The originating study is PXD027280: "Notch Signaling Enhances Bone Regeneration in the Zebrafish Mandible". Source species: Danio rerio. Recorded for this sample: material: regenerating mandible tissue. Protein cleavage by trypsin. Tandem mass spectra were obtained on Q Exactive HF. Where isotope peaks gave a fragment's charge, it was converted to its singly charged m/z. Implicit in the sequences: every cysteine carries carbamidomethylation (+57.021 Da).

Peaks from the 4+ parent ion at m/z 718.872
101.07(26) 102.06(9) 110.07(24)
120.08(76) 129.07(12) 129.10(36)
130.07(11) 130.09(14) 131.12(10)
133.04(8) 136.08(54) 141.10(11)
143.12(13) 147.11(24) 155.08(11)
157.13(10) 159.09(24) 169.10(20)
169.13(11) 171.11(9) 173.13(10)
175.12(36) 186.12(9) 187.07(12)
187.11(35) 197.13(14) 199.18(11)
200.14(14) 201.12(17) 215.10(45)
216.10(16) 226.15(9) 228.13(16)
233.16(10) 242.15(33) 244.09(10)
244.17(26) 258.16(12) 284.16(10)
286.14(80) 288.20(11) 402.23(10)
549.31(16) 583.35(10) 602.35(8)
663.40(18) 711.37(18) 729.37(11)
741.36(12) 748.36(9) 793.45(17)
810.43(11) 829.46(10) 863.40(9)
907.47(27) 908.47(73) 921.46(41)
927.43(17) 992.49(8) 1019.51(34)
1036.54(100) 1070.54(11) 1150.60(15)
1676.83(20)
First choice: VPSISGTSVQNVNITGPAGTAGDFSISAPK
Certainty: 90%
Calculated monoisotopic mass: 2871.4614 Da | Taxon: Danio rerio | Precursor neutral mass: 2871.459 Da
Assigned peaks:
101.07(26)(Imm-Q) 102.06(9)(unknown) 110.07(24)(unknown)
120.08(76)(Imm-F) 129.07(12)(unknown) 129.10(36)(y1-H2O)
130.07(11)(unknown) 130.09(14)(y1-NH3) 131.12(10)(unknown)
133.04(8)(unknown) 136.08(54)(unknown) 141.10(11)(unknown)
143.12(13)(unknown) 147.11(24)(y1) 155.08(11)(unknown)
157.13(10)(unknown) 159.09(24)(unknown) 169.10(20)(unknown)
169.13(11)(a2) 171.11(9)(unknown) 173.13(10)(unknown)
175.12(36)(unknown) 186.12(9)(unknown) 187.07(12)(unknown)
187.11(35)(unknown) 197.13(14)(b2) 199.18(11)(unknown)
200.14(14)(unknown) 201.12(17)(unknown) 215.10(45)(unknown)
216.10(16)(unknown) 226.15(9)(y2-H2O) 228.13(16)(unknown)
233.16(10)(unknown) 242.15(33)(unknown) 244.09(10)(internal AGD)
244.17(26)(y2) 258.16(12)(y5(2+)) 284.16(10)(b3)
286.14(80)(unknown) 288.20(11)(unknown) 402.23(10)(y4)
549.31(16)(unknown) 583.35(10)(unknown) 602.35(8)(y6)
663.40(18)(unknown) 711.37(18)(b8-H2O) 729.37(11)(b8)
741.36(12)(unknown) 748.36(9)(unknown) 793.45(17)(unknown)
810.43(11)(b9-H2O) 829.46(10)(unknown) 863.40(9)(unknown)
907.47(27)(unknown) 908.47(73)(unknown) 921.46(41)(y9)
927.43(17)(unknown) 992.49(8)(y10) 1019.51(34)(unknown)
1036.54(100)(unknown) 1070.54(11)(b11) 1150.60(15)(y12)
1676.83(20)(unknown)